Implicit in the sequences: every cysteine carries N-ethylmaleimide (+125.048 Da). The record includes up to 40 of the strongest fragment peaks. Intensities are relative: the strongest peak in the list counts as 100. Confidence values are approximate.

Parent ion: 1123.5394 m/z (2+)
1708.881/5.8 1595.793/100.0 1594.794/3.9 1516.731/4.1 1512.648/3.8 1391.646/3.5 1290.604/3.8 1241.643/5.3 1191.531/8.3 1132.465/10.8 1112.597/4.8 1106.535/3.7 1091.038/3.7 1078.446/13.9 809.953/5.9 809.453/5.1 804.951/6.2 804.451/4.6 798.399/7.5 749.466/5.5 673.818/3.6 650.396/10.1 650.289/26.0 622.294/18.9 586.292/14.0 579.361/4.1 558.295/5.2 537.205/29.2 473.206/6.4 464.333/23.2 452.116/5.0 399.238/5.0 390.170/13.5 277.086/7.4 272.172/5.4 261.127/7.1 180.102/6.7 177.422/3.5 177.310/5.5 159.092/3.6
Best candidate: LVWLDNNTVISTGQDCNTK
Reliability: probable, 90%
Modified residues: only the fixed ones
Chemical formula: C96H152N26O34S
Monoisotopic mass: 2245.0685 Da
Mass error: -1.9 ppm
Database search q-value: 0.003
Stretches of unproven order: L1-W3, L4-N7, S11-K19
Peaks accounted for: [(1078.446, "y9"), (1191.531, "y10"), (399.238, "b3"), (1290.604, "y11"), (159.092, "imm(W)"), (1391.646, "y12")]

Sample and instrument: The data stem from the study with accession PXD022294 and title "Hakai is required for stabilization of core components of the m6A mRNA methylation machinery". Sample: Drosophila melanogaster. Sample details: strain: S2R+; material: cells; silac mix: Hakai knockdown (heavy) vs lacZ control knockdown (light), forward. Proteolytic enzyme: trypsin. MS instrument: Q Exactive Plus | fragmentation: HCD.